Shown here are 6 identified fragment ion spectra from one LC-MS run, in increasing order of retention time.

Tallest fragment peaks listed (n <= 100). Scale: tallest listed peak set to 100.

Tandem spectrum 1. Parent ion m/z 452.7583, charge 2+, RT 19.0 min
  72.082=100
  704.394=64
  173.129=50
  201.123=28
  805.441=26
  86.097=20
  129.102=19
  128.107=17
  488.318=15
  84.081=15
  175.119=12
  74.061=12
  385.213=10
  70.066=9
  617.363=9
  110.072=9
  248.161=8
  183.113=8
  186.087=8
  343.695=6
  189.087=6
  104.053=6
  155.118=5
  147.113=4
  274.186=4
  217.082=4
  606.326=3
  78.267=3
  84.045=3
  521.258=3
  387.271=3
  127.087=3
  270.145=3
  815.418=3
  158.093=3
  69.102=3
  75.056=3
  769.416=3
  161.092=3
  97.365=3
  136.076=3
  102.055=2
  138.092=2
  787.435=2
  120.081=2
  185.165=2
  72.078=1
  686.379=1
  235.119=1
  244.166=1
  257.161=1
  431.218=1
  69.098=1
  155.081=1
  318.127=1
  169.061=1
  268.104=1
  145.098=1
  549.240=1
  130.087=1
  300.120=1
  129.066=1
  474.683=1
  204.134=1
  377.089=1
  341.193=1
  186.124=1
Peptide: VTSETIVR, 99%
Modifications: none
Formula: C38H69N11O14
Precursor error: -0.6 ppm
Taxon: Paracoccus denitrificans
Labelled peaks: 175.12 -> y1 | 274.19 -> y2 | 387.27 -> y3 | 488.32 -> y4 | 617.36 -> y5 | 704.39 -> y6 | 805.44 -> y7 | 201.12 -> b2 | 158.09 -> y1-NH3 | 257.16 -> y2-NH3 | 686.38 -> y6-H2O | 343.70 -> y6-H2O++ | 787.44 -> y7-H2O | 183.11 -> b2-H2O | 270.15 -> b3-H2O | 173.13 -> a2 | 161.09 -> TS-CO internal | 189.09 -> TS internal | 217.08 -> SE internal | 300.12 -> TSE-H2O internal | 318.13 -> TSE internal | 72.08 -> V immonium | 74.06 -> T immonium | 84.05 -> E-H2O immonium | 86.10 -> L/I immonium | 102.06 -> E immonium

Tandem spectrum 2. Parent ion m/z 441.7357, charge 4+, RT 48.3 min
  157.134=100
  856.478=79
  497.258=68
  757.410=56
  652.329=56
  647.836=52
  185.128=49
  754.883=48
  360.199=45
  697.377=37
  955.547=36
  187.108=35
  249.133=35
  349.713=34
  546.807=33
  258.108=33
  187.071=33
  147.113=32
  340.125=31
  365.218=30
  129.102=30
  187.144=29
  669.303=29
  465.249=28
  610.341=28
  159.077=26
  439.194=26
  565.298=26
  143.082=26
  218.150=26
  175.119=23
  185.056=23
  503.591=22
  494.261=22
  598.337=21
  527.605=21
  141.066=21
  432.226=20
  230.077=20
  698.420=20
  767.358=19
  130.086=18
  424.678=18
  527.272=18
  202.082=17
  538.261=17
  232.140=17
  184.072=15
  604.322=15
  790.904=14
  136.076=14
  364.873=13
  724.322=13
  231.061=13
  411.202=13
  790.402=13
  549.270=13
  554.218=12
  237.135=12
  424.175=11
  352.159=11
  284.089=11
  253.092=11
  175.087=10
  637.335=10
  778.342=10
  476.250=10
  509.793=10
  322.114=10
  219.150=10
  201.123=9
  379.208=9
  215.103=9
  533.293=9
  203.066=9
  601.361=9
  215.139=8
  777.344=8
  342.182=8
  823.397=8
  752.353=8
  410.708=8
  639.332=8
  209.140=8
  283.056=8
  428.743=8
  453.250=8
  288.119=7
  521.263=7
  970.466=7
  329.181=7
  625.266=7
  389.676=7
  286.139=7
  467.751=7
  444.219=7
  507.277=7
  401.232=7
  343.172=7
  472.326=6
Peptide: LAADVSDHVVFLHQGR, 99%
Modifications: none
Formula: C78H122N24O23
Precursor error: +1.3 ppm
Taxon: Paracoccus denitrificans
Labelled peaks: 175.12 -> y1 | 232.14 -> y2 | 360.20 -> y3 | 497.26 -> y4 | 249.13 -> y4++ | 610.34 -> y5 | 757.41 -> y6 | 379.21 -> y6++ | 856.48 -> y7 | 428.74 -> y7++ | 955.55 -> y8 | 546.81 -> y9++ | 364.87 -> y9+++ | 604.32 -> y10++ | 647.84 -> y11++ | 432.23 -> y11+++ | 697.38 -> y12++ | 465.25 -> y12+++ | 754.88 -> y13++ | 503.59 -> y13+++ | 790.40 -> y14++ | 527.27 -> y14+++ | 185.13 -> b2 | 343.17 -> y3-NH3 | 157.13 -> a2 | 143.08 -> AA internal | 159.08 -> AD-CO internal | 185.06 -> SD-H2O internal | 187.07 -> AD internal | 187.11 -> VS internal | 203.07 -> SD internal | 209.14 -> HV-CO internal | 215.10 -> DV internal | 237.14 -> HV internal | 253.09 -> DH internal | 258.11 -> AAD internal | 286.14 -> ADV internal | 322.11 -> SDH-H2O internal | 340.13 -> SDH internal | 352.16 -> DHV internal | 439.19 -> VSDH internal | 527.61 -> y14+++ isotope | 790.90 -> y14++ isotope

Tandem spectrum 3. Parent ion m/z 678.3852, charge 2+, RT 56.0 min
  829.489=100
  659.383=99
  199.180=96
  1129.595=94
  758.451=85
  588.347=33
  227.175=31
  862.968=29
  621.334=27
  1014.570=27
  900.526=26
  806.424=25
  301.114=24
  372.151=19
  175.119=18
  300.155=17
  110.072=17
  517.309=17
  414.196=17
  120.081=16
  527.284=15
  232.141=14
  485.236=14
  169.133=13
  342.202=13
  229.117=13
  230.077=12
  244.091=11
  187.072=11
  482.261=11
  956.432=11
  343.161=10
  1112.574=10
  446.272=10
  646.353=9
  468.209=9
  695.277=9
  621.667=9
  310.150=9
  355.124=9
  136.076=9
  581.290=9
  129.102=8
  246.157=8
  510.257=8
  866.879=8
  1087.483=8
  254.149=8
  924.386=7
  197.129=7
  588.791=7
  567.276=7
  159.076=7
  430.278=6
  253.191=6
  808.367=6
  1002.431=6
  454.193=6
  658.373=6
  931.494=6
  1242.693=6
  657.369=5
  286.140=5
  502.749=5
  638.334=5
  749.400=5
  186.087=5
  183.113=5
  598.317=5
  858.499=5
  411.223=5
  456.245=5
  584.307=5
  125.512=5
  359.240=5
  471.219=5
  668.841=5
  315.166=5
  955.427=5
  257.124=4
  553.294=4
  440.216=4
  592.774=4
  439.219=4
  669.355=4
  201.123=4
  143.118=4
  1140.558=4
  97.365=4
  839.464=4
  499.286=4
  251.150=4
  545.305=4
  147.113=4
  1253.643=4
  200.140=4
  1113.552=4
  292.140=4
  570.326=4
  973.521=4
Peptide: IIDNAAVAAASLAR, 99%
Modifications: none
Formula: C58H102N18O19
Precursor error: -0.7 ppm
Taxon: Paracoccus denitrificans
Labelled peaks: 175.12 -> y1 | 246.16 -> y2 | 359.24 -> y3 | 446.27 -> y4 | 517.31 -> y5 | 588.35 -> y6 | 659.38 -> y7 | 758.45 -> y8 | 829.49 -> y9 | 900.53 -> y10 | 1014.57 -> y11 | 1129.60 -> y12 | 227.18 -> b2 | 342.20 -> b3 | 456.25 -> b4 | 527.28 -> b5 | 598.32 -> b6 | 839.46 -> b9 | 1112.57 -> y12-NH3 | 439.22 -> b4-NH3 | 510.26 -> b5-NH3 | 581.29 -> b6-NH3 | 199.18 -> a2 | 499.29 -> a5 | 570.33 -> a6 | 159.08 -> AS internal | 183.11 -> SL-H2O internal | 186.09 -> NA internal | 201.12 -> SL internal | 229.12 -> ID internal | 230.08 -> DN internal | 257.12 -> NAA internal | 301.11 -> DNA internal | 343.16 -> IDN internal | 372.15 -> DNAA internal | 414.20 -> IDNA internal
Apparently also in the isolation window: ATHLNGRPVDDVLTDAIAR, charge 3, m/z 678.70; its peaks: 310.15 -> b3 | 430.28 -> y4 | 545.31 -> y5 | 646.35 -> y6 | 858.50 -> y8

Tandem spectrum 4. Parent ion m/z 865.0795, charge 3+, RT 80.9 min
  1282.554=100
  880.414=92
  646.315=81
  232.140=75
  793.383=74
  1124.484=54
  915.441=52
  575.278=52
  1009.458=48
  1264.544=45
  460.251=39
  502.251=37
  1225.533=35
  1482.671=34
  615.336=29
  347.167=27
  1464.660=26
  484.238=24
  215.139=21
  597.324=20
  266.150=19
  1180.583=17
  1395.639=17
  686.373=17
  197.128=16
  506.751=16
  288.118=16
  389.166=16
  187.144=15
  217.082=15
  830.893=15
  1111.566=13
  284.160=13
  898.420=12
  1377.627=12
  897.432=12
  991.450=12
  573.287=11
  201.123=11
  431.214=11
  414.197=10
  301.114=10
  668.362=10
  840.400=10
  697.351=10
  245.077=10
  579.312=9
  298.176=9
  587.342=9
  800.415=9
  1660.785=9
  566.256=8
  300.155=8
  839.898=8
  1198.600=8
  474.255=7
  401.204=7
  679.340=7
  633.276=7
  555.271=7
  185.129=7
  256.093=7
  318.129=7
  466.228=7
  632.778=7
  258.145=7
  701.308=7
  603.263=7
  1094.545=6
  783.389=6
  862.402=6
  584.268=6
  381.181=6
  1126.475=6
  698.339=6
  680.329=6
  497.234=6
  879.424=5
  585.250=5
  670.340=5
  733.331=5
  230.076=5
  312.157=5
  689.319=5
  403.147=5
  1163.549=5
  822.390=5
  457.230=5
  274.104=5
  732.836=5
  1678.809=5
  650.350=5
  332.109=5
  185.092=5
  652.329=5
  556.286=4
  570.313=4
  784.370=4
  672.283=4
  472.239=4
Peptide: LTTDALANDPVSLGTDESFADLDGR, 99%
Modifications: none
Formula: C109H173N29O44
Precursor error: -0.9 ppm
Taxon: Paracoccus denitrificans
Labelled peaks: 232.14 -> y2 | 347.17 -> y3 | 460.25 -> y4 | 575.28 -> y5 | 646.32 -> y6 | 793.38 -> y7 | 880.41 -> y8 | 1009.46 -> y9 | 1124.48 -> y10 | 1225.53 -> y11 | 1282.55 -> y12 | 1395.64 -> y13 | 1482.67 -> y14 | 839.90 -> y16++ | 215.14 -> b2 | 431.21 -> b4 | 502.25 -> b5 | 615.34 -> b6 | 686.37 -> b7 | 800.42 -> b8 | 915.44 -> b9 | 1111.57 -> b11 | 1198.60 -> b12 | 862.40 -> y8-H2O | 991.45 -> y9-H2O | 1264.54 -> y12-H2O | 632.78 -> y12-H2O++ | 1377.63 -> y13-H2O | 689.32 -> y13-H2O++ | 1464.66 -> y14-H2O | 732.84 -> y14-H2O++ | 733.33 -> y14-NH3++ | 1660.79 -> y16-H2O | 830.89 -> y16-H2O++ | 197.13 -> b2-H2O | 298.18 -> b3-H2O | 484.24 -> b5-H2O | 597.32 -> b6-H2O | 668.36 -> b7-H2O | 783.39 -> b8-NH3 | 897.43 -> b9-H2O | 898.42 -> b9-NH3 | 1094.55 -> b11-NH3 | 1180.58 -> b12-H2O | 187.14 -> a2 | 474.26 -> a5 | 587.34 -> a6 | 185.13 -> AL internal | 201.12 -> SL internal | 217.08 -> TD internal | 230.08 -> ND internal | 245.08 -> DE internal | 256.09 -> GTD-H2O internal | 258.15 -> SLG internal | 266.15 -> PVS-H2O internal | 274.10 -> GTD internal | 284.16 -> PVS internal | 288.12 -> TDA internal | 300.16 -> DAL internal | 301.11 -> AND internal | 312.16 -> DPV internal | 318.13 -> TTD internal | 332.11 -> DES internal | 389.17 -> TTDA internal | 401.20 -> TDAL internal | 403.15 -> GTDE internal | 414.20 -> LAND internal | 633.28 -> y12-H2O++ isotope | 840.40 -> y16++ isotope

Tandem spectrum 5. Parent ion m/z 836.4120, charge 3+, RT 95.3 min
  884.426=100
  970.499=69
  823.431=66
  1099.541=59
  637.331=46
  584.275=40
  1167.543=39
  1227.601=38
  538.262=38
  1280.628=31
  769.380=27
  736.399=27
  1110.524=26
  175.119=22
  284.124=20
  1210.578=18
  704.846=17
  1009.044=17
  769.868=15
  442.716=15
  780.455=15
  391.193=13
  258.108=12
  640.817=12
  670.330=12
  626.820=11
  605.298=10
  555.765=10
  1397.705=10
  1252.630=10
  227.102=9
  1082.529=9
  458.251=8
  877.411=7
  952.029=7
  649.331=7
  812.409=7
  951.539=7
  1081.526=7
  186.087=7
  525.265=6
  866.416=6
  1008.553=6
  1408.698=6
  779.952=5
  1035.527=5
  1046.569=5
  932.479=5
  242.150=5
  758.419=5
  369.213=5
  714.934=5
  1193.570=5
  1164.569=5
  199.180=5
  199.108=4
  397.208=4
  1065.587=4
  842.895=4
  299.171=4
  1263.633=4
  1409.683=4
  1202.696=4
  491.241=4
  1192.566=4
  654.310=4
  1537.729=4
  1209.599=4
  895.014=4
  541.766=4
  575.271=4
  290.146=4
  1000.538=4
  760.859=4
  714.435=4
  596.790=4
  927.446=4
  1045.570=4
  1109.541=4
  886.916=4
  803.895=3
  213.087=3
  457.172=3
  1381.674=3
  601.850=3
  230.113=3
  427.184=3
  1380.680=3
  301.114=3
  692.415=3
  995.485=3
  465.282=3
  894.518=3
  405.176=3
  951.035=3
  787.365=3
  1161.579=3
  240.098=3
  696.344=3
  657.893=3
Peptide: PGFRPDVDPEGLQEFSVVFTDR, 99%
Modifications: none
Formula: C113H167N29O36
Precursor error: +0.5 ppm
Taxon: Paracoccus denitrificans
Labelled peaks: 175.12 -> y1 | 290.15 -> y2 | 391.19 -> y3 | 538.26 -> y4 | 637.33 -> y5 | 736.40 -> y6 | 823.43 -> y7 | 970.50 -> y8 | 1099.54 -> y9 | 1227.60 -> y10 | 1397.71 -> y12 | 812.41 -> y14++ | 458.25 -> b4 | 670.33 -> b6 | 884.43 -> b8 | 442.72 -> b8++ | 491.24 -> b9++ | 1110.52 -> b10 | 555.77 -> b10++ | 1167.54 -> b11 | 584.28 -> b11++ | 1280.63 -> b12 | 640.82 -> b12++ | 704.85 -> b13++ | 1537.73 -> b14 | 842.90 -> b15++ | 1109.54 -> b20++ | 1081.53 -> y9-H2O | 541.77 -> y9-NH3++ | 1209.60 -> y10-H2O | 1210.58 -> y10-NH3 | 605.30 -> y10-H2O++ | 1380.68 -> y12-NH3 | 803.90 -> y14-NH3++ | 866.42 -> b8-H2O | 575.27 -> b11-H2O++ | 760.86 -> b14-NH3++ | 877.41 -> b16-H2O++ | 927.45 -> b17-NH3++ | 1082.53 -> a10 | 1252.63 -> a12 | 199.11 -> PE-CO internal | 213.09 -> PD internal | 227.10 -> PE internal | 230.11 -> QE-CO internal | 240.10 -> QE-H2O internal | 242.15 -> LQ internal | 258.11 -> QE internal | 284.12 -> PEG internal | 299.17 -> GLQ internal | 397.21 -> PEGL internal | 405.18 -> QEF internal | 427.18 -> PDVD internal | 525.27 -> PEGLQ internal | 654.31 -> PEGLQE internal | 1381.67 -> y12-NH3 isotope

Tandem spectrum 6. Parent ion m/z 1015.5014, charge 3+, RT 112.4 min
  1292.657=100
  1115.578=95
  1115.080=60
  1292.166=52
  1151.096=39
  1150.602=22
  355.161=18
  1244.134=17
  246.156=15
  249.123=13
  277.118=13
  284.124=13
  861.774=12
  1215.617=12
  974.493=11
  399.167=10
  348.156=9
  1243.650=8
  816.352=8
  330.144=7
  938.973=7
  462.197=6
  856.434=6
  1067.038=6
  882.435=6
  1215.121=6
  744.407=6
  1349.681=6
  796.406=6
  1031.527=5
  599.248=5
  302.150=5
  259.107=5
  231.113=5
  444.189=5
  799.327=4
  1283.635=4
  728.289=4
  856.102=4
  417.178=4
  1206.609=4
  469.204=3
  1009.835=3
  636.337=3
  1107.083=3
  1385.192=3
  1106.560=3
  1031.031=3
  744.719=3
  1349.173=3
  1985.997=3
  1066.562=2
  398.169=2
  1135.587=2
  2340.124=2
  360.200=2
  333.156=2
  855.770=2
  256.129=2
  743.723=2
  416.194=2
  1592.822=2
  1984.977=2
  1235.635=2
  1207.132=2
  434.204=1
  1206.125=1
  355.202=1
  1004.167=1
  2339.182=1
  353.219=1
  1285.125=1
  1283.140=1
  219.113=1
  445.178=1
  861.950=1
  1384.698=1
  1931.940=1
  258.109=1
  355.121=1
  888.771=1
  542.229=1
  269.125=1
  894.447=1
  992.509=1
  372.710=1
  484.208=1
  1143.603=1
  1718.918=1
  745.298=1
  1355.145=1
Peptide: EFANPGEAPAIAIGDEVEVYLDRVENAR, 99%
Modifications: none
Formula: C133H206N36O46
Precursor error: -2.1 ppm
Taxon: Paracoccus denitrificans
Labelled peaks: 246.16 -> y2 | 360.20 -> y3 | 744.41 -> y6 | 372.71 -> y6++ | 1135.59 -> y9 | 796.41 -> y13++ | 882.44 -> y15++ | 938.97 -> y16++ | 974.49 -> y17++ | 1031.03 -> y18++ | 1066.56 -> y19++ | 1115.08 -> y20++ | 1150.60 -> y21++ | 1215.12 -> y22++ | 1292.17 -> y24++ | 1349.17 -> y25++ | 1384.70 -> y26++ | 277.12 -> b2 | 348.16 -> b3 | 462.20 -> b4 | 816.35 -> b8 | 1106.56 -> y20-NH3++ | 1206.13 -> y22-H2O++ | 1206.61 -> y22-NH3++ | 1283.14 -> y24-H2O++ | 1283.64 -> y24-NH3++ | 259.11 -> b2-H2O | 330.14 -> b3-H2O | 444.19 -> b4-H2O | 445.18 -> b4-NH3 | 542.23 -> b5-NH3 | 599.25 -> b6-NH3 | 728.29 -> b7-NH3 | 799.33 -> b8-NH3 | 249.12 -> a2 | 434.20 -> a4 | 1009.84 -> parent-NH3+++ | 219.11 -> FA internal | 258.11 -> GEA internal | 269.13 -> NPG internal | 284.12 -> PGE internal | 333.16 -> FAN internal | 353.22 -> APAI internal | 355.16 -> PGEA internal | 398.17 -> NPGE internal | 1031.53 -> y18++ isotope | 1115.58 -> y20++ isotope | 1151.10 -> y21++ isotope | 1215.62 -> y22++ isotope | 1292.66 -> y24++ isotope | 1349.68 -> y25++ isotope | 1385.19 -> y26++ isotope

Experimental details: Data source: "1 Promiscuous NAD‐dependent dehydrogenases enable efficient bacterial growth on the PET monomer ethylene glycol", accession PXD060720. The sample was prepared from Paracoccus denitrificans SD1. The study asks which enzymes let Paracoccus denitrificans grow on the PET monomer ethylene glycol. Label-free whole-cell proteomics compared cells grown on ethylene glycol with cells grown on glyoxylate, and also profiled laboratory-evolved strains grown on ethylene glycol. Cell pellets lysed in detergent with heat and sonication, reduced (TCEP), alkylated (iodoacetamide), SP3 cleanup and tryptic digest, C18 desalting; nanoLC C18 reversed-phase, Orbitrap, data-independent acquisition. Experimental condition: material: cells. Protease used: trypsin. Instrument and fragmentation method: Orbitrap Exploris 480, HCD.